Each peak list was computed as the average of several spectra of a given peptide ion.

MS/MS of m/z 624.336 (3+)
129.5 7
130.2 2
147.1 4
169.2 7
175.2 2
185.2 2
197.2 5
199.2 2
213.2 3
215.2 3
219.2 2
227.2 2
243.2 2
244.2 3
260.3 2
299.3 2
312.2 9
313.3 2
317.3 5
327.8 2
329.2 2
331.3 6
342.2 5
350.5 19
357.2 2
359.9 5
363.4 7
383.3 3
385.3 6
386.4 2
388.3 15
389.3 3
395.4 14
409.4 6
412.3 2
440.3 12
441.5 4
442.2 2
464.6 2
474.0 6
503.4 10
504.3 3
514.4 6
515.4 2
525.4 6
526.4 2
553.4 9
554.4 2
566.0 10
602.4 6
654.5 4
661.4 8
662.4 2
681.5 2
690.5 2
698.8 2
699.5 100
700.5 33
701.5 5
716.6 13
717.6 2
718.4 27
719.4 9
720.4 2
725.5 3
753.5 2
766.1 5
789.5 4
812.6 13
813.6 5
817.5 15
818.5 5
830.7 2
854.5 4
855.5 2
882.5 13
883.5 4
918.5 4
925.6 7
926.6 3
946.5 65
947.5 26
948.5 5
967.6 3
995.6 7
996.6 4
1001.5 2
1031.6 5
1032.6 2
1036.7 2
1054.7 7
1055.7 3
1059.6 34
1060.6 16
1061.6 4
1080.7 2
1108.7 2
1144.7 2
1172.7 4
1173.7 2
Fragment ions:
- y1+, 147.1
- y3+, 317.3
- y4+, 388.3
- y5+, 503.4
- y6+, 602.4
- y7+, 699.5
- y7++, 350.5
- y8+, 812.6
- y9+, 925.6
- y10+, 1054.7
- b3+, 385.3
- b4+, 514.4
- b5+, 661.4
- b6+, 718.4
- b7+, 817.5
- b8+, 946.5
- b8++, 474.0
- b9+, 1059.6
- b10+, 1172.7
- y7-H2O+, 681.5
- y4+ isotope, 389.3
- y5+ isotope, 504.3
- b4+ isotope, 515.4
- b5+ isotope, 662.4
- y7+ isotope, 700.5
- b6+ isotope, 719.4
- y8+ isotope, 813.6
- b7+ isotope, 818.5
- y9+ isotope, 926.6
- b8+ isotope, 947.5
- y10+ isotope, 1055.7
- b9+ isotope, 1060.6
- b10+ isotope, 1173.7
Assignment: RLDEM[Oxidation]GVEIIPVDAGIK (prob. 99%)
Mods: oxidation on M5
Molecular formula: C81H139N21O27S
Monoisotopic mass: 1869.9870 Da
Backbone bonds with an ion: 13 of 16

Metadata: Derived from Zea mays. Note that fragmentation was by HCD. Low-resolution MS/MS; allow 0.5 m/z on fragment masses.